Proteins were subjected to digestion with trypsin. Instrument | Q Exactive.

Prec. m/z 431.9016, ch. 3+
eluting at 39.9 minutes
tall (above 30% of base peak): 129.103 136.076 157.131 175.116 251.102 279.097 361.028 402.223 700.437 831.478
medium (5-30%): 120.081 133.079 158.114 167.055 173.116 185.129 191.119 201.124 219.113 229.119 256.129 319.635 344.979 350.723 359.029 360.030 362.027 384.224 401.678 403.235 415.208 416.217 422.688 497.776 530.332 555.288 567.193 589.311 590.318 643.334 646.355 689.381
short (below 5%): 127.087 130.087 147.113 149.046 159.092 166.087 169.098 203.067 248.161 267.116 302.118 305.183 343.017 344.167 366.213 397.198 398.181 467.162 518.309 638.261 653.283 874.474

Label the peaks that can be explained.
y1-H2O (129.103); y1-NH3 (130.087); imm Y (136.076); y1 (147.113); b2 (185.129); y2 (248.161); int(PGT) (256.129); y3 (305.183); y7^2 (350.723); y4-H2O (384.224); int(DYMG) (467.162); y9^2 (497.776); y5 (530.332); y10^2 (555.288); y7 (700.437); y8 (831.478)

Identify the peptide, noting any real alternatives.
- ALDYMGLKPGTK (confidence 0.99)

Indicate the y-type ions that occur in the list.
y1, y2, y3, y5, y7, y8, y9 and y10.

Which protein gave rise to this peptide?
3-isopropylmalate dehydratase large subunit (leuC, Q57AZ0), residues 325 to 336.

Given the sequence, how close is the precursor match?
The mass error is +2.4 ppm, as the calculated m/z is 431.9006.

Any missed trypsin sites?
Missed cleavages: none.